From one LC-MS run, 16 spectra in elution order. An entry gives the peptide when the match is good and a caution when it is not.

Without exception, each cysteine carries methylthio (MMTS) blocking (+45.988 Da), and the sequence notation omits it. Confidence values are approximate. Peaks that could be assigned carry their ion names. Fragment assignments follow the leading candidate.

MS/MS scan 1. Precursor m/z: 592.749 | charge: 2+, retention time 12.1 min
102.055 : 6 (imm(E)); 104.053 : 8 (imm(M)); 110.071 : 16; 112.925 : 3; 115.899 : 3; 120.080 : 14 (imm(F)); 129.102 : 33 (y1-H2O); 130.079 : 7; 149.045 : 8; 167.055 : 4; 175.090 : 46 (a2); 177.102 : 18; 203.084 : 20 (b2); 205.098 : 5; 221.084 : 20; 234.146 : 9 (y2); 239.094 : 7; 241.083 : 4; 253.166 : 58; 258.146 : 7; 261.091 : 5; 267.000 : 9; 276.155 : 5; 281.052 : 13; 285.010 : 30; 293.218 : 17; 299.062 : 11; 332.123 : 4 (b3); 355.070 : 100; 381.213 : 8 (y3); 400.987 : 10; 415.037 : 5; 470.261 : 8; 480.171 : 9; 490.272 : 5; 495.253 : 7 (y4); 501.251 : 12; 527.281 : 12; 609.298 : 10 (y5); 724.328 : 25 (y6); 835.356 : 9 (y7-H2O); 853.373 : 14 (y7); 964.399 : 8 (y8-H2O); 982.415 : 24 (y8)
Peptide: AMEEN(+0.98)NNFSK (strong); AMEENN(+0.98)NFSK (very weak)
Observed mass: 1183.483 Da

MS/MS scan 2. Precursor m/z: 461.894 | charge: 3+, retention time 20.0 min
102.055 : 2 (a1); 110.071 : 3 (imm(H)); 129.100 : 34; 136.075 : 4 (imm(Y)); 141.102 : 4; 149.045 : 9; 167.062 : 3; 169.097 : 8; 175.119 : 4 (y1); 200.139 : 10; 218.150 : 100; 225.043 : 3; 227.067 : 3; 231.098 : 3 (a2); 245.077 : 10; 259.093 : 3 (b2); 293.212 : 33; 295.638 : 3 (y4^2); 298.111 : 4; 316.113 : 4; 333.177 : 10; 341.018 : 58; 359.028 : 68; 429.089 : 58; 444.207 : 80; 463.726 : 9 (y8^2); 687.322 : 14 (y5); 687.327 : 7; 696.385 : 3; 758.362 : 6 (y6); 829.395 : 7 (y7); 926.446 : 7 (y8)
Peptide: EEVVPAAPHYDR as its M+1 isotope (strong)
Observed mass: 1382.660 Da (M+1 peak)

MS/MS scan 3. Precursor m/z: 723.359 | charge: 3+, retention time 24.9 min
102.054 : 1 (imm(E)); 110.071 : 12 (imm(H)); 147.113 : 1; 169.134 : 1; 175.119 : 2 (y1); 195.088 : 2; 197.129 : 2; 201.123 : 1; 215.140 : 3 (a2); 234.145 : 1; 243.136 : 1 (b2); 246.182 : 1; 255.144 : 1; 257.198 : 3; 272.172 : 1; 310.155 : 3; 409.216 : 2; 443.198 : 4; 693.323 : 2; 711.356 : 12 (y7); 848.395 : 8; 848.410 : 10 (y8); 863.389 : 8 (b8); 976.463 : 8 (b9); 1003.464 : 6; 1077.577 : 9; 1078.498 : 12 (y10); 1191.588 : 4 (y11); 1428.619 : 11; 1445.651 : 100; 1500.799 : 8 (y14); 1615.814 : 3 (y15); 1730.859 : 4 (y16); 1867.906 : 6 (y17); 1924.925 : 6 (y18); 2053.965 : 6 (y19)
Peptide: IEGHDDPVLITEHGDLGHGR as its M+1 isotope (weak); IEGHDDPVLITEHGDIGHGR as its M+1 isotope (weak)
Observed mass: 2167.055 Da (M+1 peak)

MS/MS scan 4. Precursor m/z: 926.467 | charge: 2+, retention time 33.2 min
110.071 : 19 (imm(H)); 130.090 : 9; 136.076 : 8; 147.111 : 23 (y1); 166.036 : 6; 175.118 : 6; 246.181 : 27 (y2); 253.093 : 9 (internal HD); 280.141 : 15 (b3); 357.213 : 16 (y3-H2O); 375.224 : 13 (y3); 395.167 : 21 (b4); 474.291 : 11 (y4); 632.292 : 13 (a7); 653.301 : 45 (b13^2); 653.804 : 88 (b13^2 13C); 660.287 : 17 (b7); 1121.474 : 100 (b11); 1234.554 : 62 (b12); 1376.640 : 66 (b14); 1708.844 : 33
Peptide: AAHDAGHFNAEIAAVEVK as its M+2 isotope (very strong)
Observed mass: 1850.919 Da (M+2 peak)

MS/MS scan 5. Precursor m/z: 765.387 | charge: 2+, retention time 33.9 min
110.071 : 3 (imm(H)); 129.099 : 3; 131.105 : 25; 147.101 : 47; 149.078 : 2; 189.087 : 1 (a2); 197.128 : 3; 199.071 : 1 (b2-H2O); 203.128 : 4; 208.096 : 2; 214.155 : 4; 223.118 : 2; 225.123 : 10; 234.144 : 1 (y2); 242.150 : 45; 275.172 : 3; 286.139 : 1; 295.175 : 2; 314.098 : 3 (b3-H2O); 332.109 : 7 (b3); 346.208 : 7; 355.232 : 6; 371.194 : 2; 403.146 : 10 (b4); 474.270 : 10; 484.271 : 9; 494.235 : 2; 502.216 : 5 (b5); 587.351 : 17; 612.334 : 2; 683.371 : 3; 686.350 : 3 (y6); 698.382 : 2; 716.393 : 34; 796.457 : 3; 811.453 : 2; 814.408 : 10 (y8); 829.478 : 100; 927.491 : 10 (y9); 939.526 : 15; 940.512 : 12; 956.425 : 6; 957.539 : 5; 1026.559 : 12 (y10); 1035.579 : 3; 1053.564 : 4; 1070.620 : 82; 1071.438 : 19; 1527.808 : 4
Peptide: DTDAVVLGAHDLSSK as its M+2 isotope (strong)
Observed mass: 1528.759 Da (M+2 peak)

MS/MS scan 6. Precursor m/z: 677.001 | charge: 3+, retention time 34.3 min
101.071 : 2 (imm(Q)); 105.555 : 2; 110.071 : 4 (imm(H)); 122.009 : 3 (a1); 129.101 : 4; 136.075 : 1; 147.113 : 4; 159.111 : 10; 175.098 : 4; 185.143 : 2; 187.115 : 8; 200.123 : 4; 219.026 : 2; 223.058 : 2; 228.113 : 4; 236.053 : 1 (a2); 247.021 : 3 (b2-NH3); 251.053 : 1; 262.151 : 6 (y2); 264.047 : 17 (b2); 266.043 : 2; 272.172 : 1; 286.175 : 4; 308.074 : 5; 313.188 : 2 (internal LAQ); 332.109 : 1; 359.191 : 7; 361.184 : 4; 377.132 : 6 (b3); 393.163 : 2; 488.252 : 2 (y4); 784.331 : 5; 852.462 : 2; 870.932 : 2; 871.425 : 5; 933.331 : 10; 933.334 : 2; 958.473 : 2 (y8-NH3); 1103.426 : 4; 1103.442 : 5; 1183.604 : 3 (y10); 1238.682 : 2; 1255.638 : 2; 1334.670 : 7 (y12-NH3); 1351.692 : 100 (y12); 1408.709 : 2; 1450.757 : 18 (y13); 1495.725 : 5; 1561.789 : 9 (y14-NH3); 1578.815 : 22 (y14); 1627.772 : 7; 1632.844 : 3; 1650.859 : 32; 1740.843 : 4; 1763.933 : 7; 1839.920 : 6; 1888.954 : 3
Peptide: CNLAQVPAHAVMTRPESR as its M+3 isotope (strong)
Observed mass: 2027.981 Da (M+3 peak)

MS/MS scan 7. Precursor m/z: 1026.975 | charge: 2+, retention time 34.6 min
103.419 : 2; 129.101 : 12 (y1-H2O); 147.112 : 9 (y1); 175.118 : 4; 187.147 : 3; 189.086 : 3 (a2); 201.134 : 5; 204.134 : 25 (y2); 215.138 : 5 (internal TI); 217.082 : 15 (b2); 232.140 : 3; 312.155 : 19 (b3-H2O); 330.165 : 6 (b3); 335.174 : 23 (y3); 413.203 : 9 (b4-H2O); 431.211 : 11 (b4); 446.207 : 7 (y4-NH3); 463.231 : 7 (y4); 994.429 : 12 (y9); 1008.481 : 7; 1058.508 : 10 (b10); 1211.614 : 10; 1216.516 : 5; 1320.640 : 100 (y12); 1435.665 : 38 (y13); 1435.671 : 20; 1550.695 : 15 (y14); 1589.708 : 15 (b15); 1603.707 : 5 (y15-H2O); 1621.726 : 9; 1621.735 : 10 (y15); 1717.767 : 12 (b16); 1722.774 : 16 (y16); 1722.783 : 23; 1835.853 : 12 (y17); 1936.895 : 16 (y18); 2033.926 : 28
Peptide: DTITADN(+0.98)GIRPSSMEQMGK as its M+1 isotope (strong)
Observed mass: 2051.935 Da (M+1 peak)

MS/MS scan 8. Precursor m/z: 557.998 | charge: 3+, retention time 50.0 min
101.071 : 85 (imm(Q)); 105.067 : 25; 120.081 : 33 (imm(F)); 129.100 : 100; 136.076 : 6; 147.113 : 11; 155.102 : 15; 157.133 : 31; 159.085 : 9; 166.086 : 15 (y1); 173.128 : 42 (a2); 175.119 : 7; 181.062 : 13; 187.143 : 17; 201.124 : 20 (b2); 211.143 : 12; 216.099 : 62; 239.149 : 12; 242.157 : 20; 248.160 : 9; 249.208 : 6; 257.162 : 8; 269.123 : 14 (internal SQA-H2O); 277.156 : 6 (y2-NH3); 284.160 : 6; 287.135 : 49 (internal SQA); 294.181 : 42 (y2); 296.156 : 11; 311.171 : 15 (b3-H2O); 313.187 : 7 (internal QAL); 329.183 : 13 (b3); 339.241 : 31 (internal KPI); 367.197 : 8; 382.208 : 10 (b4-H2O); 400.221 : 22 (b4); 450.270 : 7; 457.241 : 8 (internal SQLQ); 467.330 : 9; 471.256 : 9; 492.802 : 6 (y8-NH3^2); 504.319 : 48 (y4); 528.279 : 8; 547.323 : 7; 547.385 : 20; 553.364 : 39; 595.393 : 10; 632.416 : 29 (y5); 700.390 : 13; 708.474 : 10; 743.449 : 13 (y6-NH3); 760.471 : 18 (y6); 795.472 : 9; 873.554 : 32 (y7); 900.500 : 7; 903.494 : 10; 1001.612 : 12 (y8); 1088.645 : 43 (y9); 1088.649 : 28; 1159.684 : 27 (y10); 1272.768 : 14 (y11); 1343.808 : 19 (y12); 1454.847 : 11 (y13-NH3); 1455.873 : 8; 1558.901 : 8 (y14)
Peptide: LSQALASQLQKPIKF (very strong)
Observed mass: 1670.972 Da

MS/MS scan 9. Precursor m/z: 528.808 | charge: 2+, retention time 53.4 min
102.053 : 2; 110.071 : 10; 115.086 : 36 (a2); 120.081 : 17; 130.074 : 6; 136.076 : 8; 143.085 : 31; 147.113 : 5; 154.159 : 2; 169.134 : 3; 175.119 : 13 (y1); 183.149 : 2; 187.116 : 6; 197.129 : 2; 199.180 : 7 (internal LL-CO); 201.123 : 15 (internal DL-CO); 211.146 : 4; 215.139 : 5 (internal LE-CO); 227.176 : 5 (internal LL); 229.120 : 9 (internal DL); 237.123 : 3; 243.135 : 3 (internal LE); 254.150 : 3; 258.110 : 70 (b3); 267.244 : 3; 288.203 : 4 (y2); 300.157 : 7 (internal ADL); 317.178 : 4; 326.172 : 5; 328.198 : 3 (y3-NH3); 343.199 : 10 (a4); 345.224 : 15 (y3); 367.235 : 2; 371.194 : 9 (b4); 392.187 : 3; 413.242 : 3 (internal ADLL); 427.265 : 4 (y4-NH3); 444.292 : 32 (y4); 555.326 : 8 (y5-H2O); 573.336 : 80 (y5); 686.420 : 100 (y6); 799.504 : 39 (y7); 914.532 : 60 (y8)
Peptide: AADLLEVGLR (very strong)
Observed mass: 1055.601 Da

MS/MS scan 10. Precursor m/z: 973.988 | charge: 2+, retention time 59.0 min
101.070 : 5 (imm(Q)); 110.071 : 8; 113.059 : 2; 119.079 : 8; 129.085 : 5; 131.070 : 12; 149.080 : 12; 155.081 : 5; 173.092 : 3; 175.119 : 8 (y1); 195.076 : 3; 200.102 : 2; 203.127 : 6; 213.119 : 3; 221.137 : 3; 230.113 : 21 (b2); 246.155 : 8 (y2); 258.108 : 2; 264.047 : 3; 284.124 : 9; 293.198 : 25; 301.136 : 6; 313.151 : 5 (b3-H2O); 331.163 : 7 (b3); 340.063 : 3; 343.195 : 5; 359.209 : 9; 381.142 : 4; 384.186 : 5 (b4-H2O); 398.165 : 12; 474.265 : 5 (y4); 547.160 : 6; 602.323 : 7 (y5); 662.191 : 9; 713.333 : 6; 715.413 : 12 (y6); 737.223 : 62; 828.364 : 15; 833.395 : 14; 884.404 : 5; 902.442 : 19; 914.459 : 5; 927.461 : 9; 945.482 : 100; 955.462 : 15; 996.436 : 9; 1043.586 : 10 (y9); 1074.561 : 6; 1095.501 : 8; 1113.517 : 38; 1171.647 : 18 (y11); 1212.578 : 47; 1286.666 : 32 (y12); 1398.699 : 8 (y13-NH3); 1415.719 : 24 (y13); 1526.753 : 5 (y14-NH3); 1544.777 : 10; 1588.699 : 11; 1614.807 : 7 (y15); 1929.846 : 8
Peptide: TQTAQEN(+0.98)GANTILQDIAR as its M+2 isotope (strong)
Observed mass: 1945.961 Da (M+2 peak)

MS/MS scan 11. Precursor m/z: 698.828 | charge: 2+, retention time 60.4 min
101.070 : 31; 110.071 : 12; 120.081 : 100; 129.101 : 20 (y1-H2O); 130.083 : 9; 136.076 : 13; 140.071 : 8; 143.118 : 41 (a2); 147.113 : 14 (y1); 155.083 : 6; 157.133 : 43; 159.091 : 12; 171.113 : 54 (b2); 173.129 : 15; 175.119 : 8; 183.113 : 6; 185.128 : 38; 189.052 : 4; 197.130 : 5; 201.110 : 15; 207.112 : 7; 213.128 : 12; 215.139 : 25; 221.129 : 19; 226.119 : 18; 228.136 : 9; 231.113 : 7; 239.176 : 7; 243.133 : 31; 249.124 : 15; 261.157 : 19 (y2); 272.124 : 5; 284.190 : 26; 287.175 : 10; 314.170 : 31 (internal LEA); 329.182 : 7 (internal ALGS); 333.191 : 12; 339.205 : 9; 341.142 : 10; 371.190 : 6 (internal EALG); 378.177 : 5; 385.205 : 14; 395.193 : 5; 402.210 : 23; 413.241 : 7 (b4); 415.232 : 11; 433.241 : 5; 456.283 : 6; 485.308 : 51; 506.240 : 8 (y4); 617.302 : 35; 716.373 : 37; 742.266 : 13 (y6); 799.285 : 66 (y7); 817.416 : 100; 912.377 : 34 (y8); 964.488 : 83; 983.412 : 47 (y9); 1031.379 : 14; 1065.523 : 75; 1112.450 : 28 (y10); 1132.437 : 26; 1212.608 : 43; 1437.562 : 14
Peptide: AVLEALGSCMNNK as its M+1 isotope (very strong)
Observed mass: 1395.641 Da (M+1 peak)

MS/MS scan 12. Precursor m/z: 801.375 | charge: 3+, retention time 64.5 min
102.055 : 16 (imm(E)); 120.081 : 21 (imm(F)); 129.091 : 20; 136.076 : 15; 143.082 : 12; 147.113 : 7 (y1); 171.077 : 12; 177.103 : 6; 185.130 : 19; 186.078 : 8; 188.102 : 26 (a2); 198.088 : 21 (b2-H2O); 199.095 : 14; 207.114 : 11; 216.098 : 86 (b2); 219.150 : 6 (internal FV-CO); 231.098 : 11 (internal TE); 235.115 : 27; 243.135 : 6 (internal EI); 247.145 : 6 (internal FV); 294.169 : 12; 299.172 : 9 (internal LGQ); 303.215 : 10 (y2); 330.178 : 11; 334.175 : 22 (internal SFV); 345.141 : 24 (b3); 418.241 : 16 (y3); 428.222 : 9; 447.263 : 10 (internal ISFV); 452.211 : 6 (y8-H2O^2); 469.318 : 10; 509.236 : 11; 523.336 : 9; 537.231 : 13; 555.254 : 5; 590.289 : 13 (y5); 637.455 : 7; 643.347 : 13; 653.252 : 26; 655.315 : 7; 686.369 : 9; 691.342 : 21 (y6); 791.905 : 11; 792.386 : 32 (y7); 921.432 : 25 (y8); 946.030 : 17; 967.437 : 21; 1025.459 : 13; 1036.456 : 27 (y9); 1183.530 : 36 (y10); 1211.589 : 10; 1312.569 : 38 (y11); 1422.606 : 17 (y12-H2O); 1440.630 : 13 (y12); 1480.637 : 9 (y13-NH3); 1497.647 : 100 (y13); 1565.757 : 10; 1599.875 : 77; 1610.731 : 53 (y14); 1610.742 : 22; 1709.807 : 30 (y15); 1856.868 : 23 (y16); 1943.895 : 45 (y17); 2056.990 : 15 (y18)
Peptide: NTEISFVLGQEFDETTGDDRK as its M+1 isotope (very strong)
Observed mass: 2401.103 Da (M+1 peak)

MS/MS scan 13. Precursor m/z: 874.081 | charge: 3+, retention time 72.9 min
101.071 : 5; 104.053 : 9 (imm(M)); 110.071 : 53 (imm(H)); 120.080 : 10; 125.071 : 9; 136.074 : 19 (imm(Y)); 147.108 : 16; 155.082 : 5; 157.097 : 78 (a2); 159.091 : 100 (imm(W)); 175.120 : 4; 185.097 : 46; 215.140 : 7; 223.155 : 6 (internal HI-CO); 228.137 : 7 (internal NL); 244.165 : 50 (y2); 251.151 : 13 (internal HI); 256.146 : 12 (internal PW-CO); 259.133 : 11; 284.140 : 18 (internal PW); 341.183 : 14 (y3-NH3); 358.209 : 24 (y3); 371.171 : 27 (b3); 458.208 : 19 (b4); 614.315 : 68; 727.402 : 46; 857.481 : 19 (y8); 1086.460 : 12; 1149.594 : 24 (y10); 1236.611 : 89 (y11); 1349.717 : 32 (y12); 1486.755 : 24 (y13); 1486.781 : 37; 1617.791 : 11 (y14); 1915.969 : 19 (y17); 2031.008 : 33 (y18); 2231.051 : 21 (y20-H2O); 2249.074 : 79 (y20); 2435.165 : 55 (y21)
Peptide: SPWSMDANLMHISYESGILENPK as its M+1 isotope (very strong)
Observed mass: 2619.221 Da (M+1 peak)

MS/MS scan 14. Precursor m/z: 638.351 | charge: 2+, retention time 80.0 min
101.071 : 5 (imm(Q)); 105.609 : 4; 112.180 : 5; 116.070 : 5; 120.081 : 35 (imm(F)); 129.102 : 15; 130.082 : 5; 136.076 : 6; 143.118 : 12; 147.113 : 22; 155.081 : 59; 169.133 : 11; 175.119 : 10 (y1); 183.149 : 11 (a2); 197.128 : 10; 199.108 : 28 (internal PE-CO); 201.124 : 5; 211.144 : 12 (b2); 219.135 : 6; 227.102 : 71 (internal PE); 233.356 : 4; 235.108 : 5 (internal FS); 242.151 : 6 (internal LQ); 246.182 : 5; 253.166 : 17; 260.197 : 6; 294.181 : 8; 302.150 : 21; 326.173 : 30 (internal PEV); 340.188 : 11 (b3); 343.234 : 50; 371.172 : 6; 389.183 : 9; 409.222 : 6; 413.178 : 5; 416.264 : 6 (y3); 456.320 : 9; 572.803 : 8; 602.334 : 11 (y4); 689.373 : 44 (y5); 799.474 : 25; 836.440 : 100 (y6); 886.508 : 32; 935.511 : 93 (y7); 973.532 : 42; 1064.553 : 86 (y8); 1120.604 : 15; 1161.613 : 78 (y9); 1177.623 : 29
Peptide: IPEVFSWLQR as its M+1 isotope (very strong)
Observed mass: 1274.687 Da (M+1 peak)

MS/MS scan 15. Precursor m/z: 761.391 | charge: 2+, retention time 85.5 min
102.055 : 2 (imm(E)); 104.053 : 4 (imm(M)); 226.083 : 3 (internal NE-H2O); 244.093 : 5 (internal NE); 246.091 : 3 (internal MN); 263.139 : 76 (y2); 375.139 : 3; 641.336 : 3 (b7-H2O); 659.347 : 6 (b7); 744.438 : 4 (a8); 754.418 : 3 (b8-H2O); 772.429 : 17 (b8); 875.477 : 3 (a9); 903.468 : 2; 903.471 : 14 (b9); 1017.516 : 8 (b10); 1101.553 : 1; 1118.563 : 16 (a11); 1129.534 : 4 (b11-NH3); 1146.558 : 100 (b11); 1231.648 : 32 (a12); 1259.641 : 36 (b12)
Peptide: RSSGLASIMNEIPF (strong)
Observed mass: 1520.767 Da

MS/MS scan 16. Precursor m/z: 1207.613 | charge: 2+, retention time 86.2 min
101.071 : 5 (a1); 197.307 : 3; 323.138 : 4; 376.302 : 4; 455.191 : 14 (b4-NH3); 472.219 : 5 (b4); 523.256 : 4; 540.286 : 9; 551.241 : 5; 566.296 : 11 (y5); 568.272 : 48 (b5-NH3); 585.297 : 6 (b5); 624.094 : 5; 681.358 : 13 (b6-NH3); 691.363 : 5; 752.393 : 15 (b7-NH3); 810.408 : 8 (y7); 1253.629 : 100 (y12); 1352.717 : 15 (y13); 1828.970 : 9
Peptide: QTQNILAEYVPGAAFMLGFSQK as its M+1 isotope (strong)
Observed mass: 2413.211 Da (M+1 peak)

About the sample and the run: Sample source (organism): Acipenser baerii. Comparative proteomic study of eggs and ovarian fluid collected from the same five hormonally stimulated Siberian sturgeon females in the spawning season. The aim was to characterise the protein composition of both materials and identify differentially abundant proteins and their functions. Digest: trypsin. What were the spectra measured on? Orbitrap Exploris 480.